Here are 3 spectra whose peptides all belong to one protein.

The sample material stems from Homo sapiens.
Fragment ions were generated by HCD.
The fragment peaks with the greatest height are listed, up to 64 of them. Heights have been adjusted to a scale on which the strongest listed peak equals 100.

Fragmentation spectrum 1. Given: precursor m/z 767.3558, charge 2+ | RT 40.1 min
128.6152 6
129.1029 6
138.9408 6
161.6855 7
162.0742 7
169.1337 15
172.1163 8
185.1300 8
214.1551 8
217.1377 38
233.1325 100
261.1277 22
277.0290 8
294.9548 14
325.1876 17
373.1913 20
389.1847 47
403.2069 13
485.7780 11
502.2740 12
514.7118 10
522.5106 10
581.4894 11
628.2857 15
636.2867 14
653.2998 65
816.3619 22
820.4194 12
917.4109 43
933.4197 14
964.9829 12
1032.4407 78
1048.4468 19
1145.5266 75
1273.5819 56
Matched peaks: 403.2069 = y3 +NNR; 653.2998 = y5 +SY; 816.3619 = y6 +Y; 917.4109 = y7 +T; 1032.4407 = y8 +D; 1145.5266 = y9 +I; 1273.5819 = y10 +Q; 261.1277 = b2 +M[Oxidation]I; 389.1847 = b3 +Q; 502.2740 = b4 +I; 628.2857 = y10-H2O^2; 325.1876 = b3-CH4SO; 233.1325 = a2
Ranking:
1. M[Oxidation]IQIDTYSYNNR (confidence 0.99)

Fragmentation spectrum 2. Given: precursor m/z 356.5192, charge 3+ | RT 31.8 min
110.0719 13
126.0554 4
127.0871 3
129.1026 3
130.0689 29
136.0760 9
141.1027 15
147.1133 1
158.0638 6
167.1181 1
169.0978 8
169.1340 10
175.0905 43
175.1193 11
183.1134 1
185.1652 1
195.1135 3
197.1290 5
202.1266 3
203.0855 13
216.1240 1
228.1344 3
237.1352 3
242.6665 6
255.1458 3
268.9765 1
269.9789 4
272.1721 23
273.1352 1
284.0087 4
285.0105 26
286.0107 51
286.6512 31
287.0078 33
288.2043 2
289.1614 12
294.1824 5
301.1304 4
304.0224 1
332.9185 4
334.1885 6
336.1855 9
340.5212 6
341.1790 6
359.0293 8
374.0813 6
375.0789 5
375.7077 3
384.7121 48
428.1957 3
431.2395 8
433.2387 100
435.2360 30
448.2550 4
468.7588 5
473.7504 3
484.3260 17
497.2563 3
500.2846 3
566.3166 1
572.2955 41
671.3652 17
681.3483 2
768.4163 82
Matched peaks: 175.1193 = y1 +R; 272.1721 = y2 +P; 435.2360 = y3 +Y; 572.2955 = y4 +H; 286.6512 = y4^2; 671.3652 = y5 +V; 336.1855 = y5^2; 768.4163 = y6 +P; 384.7121 = y6^2; 433.2387 = y7^2 +P; 289.1614 = y7^3; 468.7588 = y8^2 +A; 203.0855 = b2 +MA; 255.1458 = y2-NH3; 175.0905 = a2; 141.1027 = AP-CO internal; 167.1181 = PP-CO internal; 169.0978 = AP internal; 169.1340 = PV-CO internal; 195.1135 = PP internal; 197.1290 = PV internal; 237.1352 = VH internal; 273.1352 = HY-CO internal; 294.1824 = PPV internal; 301.1304 = HY internal; 334.1885 = PVH internal; 431.2395 = PPVH internal; 110.0719 = imm H; 136.0760 = imm Y
Ranking:
1. MAPPVHYPR (confidence 0.99)

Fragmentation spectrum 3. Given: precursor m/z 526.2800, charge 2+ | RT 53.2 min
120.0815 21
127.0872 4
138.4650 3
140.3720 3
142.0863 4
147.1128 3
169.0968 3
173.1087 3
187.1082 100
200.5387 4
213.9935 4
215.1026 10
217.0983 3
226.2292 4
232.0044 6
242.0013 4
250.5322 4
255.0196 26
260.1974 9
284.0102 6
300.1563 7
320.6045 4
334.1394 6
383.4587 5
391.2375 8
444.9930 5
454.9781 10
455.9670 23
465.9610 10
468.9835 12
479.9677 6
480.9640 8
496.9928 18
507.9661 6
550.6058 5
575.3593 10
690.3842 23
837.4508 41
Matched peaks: 147.1128 = y1 +K; 260.1974 = y2 +L; 391.2375 = y3 +M; 575.3593 = y5 +AL; 690.3842 = y6 +D; 837.4508 = y7 +F; 215.1026 = b2 +DV; 187.1082 = a2; 300.1563 = DAL internal; 334.1394 = FDA internal; 120.0815 = imm F
Ranking:
1. DVFDALMLK (confidence 0.99)

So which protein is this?
Grainyhead-like protein 2 homolog (GRHL2, Q6ISB3).

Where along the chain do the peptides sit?
MAPPVHYPR (168-176), MIQIDTYSYNNR (390-401), DVFDALMLK (548-556).

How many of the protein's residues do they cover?
Coverage 5% (30/625 residues).